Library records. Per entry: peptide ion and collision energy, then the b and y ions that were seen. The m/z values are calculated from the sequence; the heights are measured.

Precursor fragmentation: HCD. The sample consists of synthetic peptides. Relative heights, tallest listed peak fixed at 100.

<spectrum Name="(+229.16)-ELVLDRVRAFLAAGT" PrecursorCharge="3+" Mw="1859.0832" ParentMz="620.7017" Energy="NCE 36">
<moz>120.066 177.087 359.213 472.297 478.292 531.314 571.365 605.877 751.446 771.472 799.476 806.990 842.509 871.020</moz>
<int>32 32 13 14 23 100 21 8 18 17 100 28 15 20</int>
<annotation>"y1" "y2" "b1" "b2" "b6(2+)" "y10(2+)" "b3" "b8(2+)" "y14(2+)" "b11(2+)" "b5" "b12(2+)" "b13(2+)" "b14(2+)"</annotation>
</spectrum>

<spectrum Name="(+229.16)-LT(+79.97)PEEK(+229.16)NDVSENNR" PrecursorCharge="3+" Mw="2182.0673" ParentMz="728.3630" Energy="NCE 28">
<moz>175.119 343.254 403.205 524.268 618.836 619.279 652.841 675.857 717.363 718.348 733.371 750.364 782.905 830.410 833.375 879.406 890.942 1004.985</moz>
<int>3 6 4 18 1 2 6 1 9 13 10 2 2 100 1 1 2 2</int>
<annotation>"y1" "b1" "y3" "b2" "b6(2+)" "y5" "y9(2+)" "b7(2+)" "y10(2+)" "y6" "b8(2+)" "b4" "b9(2+)" "y12(2+)" "y7" "b5" "b11(2+)" "b13(2+)"</annotation>
</spectrum>

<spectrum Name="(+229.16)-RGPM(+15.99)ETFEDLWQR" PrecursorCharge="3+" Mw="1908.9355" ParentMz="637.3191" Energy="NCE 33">
<moz>175.119 303.178 408.715 459.239 489.257 602.341 654.808 711.350 717.368 804.390 846.410 993.479</moz>
<int>50 17 17 8 17 92 100 33 25 8 33 17</int>
<annotation>"y1" "y2" "b5(2+)" "b6(2+)" "y3" "y4" "b9(2+)" "b10(2+)" "y5" "b11(2+)" "y6" "y7"</annotation>
</spectrum>

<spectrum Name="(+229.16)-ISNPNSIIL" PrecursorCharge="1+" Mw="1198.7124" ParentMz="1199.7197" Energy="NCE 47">
<moz>245.186 343.254 430.286 544.329 641.382 755.425 842.457</moz>
<int>2 100 76 44 7 11 3</int>
<annotation>"y2" "b1" "b2" "b3" "b4" "b5" "b6"</annotation>
</spectrum>

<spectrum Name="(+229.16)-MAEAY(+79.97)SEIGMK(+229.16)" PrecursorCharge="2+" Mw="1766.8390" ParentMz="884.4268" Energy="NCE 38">
<moz>361.211 376.276 432.248 507.316 561.290 564.338 632.328 677.422 806.464 893.496 962.389 1091.432 1136.526 1204.516 1207.563 1261.537 1407.643</moz>
<int>95 95 60 31 83 100 49 40 12 26 12 26 4 9 6 7 5</int>
<annotation>"b1" "y1" "b2" "y2" "b3" "y3" "b4" "y4" "y5" "y6" "b6" "b7" "y7" "b8" "y8" "b9" "y10"</annotation>
</spectrum>

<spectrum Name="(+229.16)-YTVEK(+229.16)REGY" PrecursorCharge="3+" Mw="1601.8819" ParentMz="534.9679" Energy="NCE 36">
<moz>182.081 239.103 393.234 441.256 494.281 505.777 524.246 540.329 555.311 593.350 605.835 618.379 722.392 881.504 1010.547 1109.615 1210.663</moz>
<int>28 17 25 100 57 3 5 50 14 36 55 2 66 4 5 3 4</int>
<annotation>"y1" "y2" "b1" "y5(2+)" "b2" "y6(2+)" "y4" "b5(2+)" "y7(2+)" "b3" "y8(2+)" "b6(2+)" "b4" "y5" "y6" "y7" "y8"</annotation>
</spectrum>

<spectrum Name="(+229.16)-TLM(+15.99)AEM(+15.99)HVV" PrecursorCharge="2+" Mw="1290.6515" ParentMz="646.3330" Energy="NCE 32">
<moz>217.155 331.218 354.214 444.302 501.249 538.259 587.794 591.337 662.374 791.417 938.452 1075.511</moz>
<int>5 2 13 4 4 100 38 8 7 24 32 3</int>
<annotation>"y2" "b1" "y3" "b2" "y4" "b7(2+)" "b8(2+)" "b3" "b4" "b5" "b6" "b7"</annotation>
</spectrum>

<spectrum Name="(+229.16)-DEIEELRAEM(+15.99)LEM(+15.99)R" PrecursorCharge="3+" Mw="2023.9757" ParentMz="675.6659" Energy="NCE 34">
<moz>175.119 322.154 345.197 451.197 474.240 557.801 564.281 587.324 590.794 593.319 655.316 657.841 711.316 716.366 731.358 776.379 787.900 845.409 852.422 911.396 958.493</moz>
<int>39 44 25 3 33 28 6 25 50 8 19 47 6 64 19 8 14 100 58 6 8</int>
<annotation>"y1" "y2" "b1" "y3" "b2" "b7(2+)" "y4" "b3" "y9(2+)" "b8(2+)" "y10(2+)" "b9(2+)" "y5" "b4" "b10(2+)" "y12(2+)" "b11(2+)" "b5" "b12(2+)" "y7" "b6"</annotation>
</spectrum>

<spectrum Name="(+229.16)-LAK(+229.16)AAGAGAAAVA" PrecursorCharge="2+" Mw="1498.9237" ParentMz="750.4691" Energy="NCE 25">
<moz>189.123 343.254 521.345 549.855 585.374 620.893 656.411 705.945</moz>
<int>2 2 3 2 13 35 92 100</int>
<annotation>"y2" "b1" "b7(2+)" "b8(2+)" "b9(2+)" "b10(2+)" "b11(2+)" "b12(2+)"</annotation>
</spectrum>

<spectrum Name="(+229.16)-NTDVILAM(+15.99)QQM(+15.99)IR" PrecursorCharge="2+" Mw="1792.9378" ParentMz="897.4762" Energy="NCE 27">
<moz>175.119 288.203 344.213 435.238 445.261 560.288 563.297 659.356 691.356 772.440 838.391 885.524 909.428 956.561 1022.512 1103.597 1135.596 1231.655 1234.665 1349.692 1359.714 1450.739 1506.749</moz>
<int>20 6 29 3 15 100 4 34 5 38 5 33 10 16 10 4 7 3 9 2 3 4 2</int>
<annotation>"y1" "y2" "b1" "y3" "b2" "b3" "y4" "b4" "y5" "b5" "y6" "b6" "y7" "b7" "y8" "b8" "y9" "b9" "y10" "y11" "b10" "y12" "b11"</annotation>
</spectrum>

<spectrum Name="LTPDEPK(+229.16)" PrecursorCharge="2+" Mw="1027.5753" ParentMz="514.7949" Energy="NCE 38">
<moz>215.139 376.276 407.729 458.253 473.328 602.371 717.398 814.451</moz>
<int>6 16 34 3 100 20 25 14</int>
<annotation>"b2" "y1" "y5(2+)" "y6(2+)" "y2" "y3" "y4" "y5"</annotation>
</spectrum>